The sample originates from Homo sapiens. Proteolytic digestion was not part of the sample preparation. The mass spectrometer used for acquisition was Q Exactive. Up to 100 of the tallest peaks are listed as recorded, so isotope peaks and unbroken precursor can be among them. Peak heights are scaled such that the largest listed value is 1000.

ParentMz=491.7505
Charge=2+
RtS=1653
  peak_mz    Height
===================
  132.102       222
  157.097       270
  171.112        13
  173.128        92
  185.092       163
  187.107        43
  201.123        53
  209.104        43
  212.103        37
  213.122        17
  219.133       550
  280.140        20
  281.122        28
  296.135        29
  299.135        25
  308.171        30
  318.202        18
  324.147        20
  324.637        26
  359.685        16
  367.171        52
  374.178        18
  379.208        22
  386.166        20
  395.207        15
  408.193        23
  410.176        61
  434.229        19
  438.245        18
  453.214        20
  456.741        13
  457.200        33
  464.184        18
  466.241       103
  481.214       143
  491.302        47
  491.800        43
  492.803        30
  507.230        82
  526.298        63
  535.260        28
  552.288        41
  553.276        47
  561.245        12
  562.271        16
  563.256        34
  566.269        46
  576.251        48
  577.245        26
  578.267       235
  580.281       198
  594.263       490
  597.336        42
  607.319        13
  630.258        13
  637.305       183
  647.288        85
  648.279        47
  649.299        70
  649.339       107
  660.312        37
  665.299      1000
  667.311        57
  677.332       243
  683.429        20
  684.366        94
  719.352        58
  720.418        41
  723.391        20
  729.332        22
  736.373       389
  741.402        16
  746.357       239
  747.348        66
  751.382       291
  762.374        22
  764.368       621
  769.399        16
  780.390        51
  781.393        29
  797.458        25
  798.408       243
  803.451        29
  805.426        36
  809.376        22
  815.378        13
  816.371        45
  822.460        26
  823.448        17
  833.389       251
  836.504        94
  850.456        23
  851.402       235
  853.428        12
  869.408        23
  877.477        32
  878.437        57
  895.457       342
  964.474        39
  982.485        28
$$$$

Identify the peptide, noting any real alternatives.
SPNSAHAVSL, probability 99%

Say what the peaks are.
ion	m/z
y1	132.102
y2	219.133
y3	318.202
y5	526.298
y6	597.336
y7	684.366
y8	798.408
y9	895.457
b2	185.092
b3	299.135
b4	386.166
b5	457.200
b6	594.263
b7	665.299
b8	764.368
b9	851.402
y2-H2O	201.123
y9-NH3	878.437
b3-H2O	281.122
b6-H2O	576.251
b7-H2O	647.288
b7-NH3	648.279
b7-H2O^2	324.147
b7-NH3^2	324.637
b8-H2O	746.357
b8-NH3	747.348
b8-NH3^2	374.178
b9-H2O	833.389
a2	157.097
a6	566.269
a7	637.305
a8	736.373
AV internal	171.112
VS internal	187.107
AH internal	209.104
PN internal	212.103
AHA internal	280.140
SAH internal	296.135
HAV internal	308.171
SAHA internal	367.171
AHAV internal	379.208
NSAH internal	410.176
PNSAH internal	507.230
PNSAHA internal	578.267

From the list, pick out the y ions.
y1, y2, y3, y5, y6, y7, y8 and y9.

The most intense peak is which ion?
m/z 665.299 is identified as b7, representing the first 7 residues (SPNSAHA), charge 1+.

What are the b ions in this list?
b2, b3, b4, b5, b6, b7, b8 and b9.